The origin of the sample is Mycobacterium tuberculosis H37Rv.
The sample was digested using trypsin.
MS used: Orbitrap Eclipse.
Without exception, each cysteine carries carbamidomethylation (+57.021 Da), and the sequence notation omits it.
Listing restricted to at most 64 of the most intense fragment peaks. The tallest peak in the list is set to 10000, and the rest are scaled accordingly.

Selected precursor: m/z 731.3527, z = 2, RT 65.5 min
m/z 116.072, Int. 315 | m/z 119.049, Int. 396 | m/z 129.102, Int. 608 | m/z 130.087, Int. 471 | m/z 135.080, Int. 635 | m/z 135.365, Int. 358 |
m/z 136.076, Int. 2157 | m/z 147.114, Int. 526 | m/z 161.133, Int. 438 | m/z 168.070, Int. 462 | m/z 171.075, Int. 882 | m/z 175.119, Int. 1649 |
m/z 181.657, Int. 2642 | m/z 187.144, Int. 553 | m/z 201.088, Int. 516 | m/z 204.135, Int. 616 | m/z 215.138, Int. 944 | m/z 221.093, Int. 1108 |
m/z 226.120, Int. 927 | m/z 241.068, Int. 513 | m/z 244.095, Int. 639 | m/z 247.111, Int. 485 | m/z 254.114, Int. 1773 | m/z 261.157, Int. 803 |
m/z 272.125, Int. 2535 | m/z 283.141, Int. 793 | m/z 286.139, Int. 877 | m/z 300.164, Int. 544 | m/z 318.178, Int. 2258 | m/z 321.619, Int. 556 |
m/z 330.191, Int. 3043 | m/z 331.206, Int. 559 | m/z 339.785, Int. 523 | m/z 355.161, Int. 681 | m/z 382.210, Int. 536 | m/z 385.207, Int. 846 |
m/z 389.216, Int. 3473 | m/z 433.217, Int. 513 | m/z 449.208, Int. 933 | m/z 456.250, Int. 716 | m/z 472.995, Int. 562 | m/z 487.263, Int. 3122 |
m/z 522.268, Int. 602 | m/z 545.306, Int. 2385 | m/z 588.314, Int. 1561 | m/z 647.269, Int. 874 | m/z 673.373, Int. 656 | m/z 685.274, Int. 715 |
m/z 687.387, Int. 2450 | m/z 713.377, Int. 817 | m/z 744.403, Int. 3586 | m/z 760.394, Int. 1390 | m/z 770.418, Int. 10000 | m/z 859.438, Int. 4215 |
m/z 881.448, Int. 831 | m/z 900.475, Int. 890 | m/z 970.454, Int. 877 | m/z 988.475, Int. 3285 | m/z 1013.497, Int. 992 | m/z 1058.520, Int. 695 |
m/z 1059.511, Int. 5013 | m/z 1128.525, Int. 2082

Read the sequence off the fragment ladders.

For precursor m/z 731.3527 and charge 2+: neutral mass 1460.691 Da.

y series (read from the C-terminus; start 19.018, water plus a proton):
y1 147.114: +128.096 = K
y2 204.135: +57.021 = G
y3 261.157: +57.022 = G
y4 318.178: +57.021 = G
y5 389.216: +71.038 = A
y 545.306: +156.090 = tentatively R, or G + V, order unknown
y 673.373: +128.067 = Q
y 770.418: +97.045 = P
y 1013.497: +243.079 = tentatively D + Q, or E + N, order unknown
y 1128.525: +115.028 = D
End of the y ladder to MH+: 333.17 = an open gap

b ions: N-terminus first, starting mass one proton (1.007):
b2 221.093: +220.086 = tentatively G + Y, order unknown
b4 449.208: +228.115 = tentatively D + L/I, or E + V, order unknown

Joining the ladders at b 221.093 and y 1128.525: 113.09 = L/I

So far the sequence reads [220.086]LD[243.079]PQ[156.090]AGGGK, with masses in place of the unread parts. I and L are not distinguished.

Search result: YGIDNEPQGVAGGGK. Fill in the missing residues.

220.086 Da is YG, whose residues add up to 220.085.
243.079 Da is NE, whose residues add up to 243.086.
156.090 Da is GV, whose residues add up to 156.090.
The peptide's calculated mass is 1460.690 Da.

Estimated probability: 0.99
Marked peaks:
ion	m/z
y1-H2O	129.102
y1-NH3	130.087
Y immonium	136.076
y1	147.114
y2	204.135
b2	221.093
y3	261.157
internal PQG	283.141
internal GID	286.139
y4	318.178
internal EPQ	355.161
internal PQGV	382.210
y5	389.216
b4	449.208
y7	545.306
y8	673.373
y9	770.418
y10-H2O	881.448
y11	1013.497
y12	1128.525